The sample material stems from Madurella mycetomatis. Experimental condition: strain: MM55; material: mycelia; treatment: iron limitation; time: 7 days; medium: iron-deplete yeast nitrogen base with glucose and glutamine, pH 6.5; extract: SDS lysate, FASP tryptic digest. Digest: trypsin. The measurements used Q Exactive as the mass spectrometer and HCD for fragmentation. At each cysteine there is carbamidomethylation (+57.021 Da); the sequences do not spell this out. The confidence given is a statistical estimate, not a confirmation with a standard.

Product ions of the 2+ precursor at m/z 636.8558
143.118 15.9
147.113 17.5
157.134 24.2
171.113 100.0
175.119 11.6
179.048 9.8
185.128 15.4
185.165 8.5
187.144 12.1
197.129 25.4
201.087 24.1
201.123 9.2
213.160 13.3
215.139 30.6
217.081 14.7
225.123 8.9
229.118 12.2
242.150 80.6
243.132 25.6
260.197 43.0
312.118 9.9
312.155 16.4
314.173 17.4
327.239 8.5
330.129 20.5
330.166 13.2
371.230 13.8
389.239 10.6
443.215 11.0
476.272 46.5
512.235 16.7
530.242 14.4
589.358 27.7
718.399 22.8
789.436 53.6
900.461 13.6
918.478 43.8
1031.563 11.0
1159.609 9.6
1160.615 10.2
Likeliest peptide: LGALEAEISELK (confident)
PTMs: none | Formula: C56H97N13O20 | Precursor error: -0.2 ppm | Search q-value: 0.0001 | Protein match: Uncharacterized protein (MMYC01_209311, A0A175VU27) | Position in protein: 485-496 | Protein's organism: Madurella mycetomatis | Measured neutral mass: 1271.697 Da | Order not shown by the fragments: L1-G2
Fragment matches:
- b2, 171.113
- b3, 242.150
- y7, 789.436
- y4, 476.272
- y8, 918.478
- y2, 260.197
- int(LE-28), 215.139
- y5, 589.358
- int(LE), 243.132
- int(AL-28), 157.134
- int(EA), 201.087
- y6, 718.399
- int(EAE), 330.129
- y1, 147.113
- int(ALE), 314.173
- int(EIS-18), 312.155
- a2, 143.118
- int(AL), 185.128
- int(SE), 217.081
- y3-18, 371.230
- y8-18, 900.461
- int(EIS), 330.166
- int(LEAE), 443.215
- y9, 1031.563
- y3, 389.239
- int(EAE-18), 312.118
- int(IS), 201.123
- int(LE-18), 225.123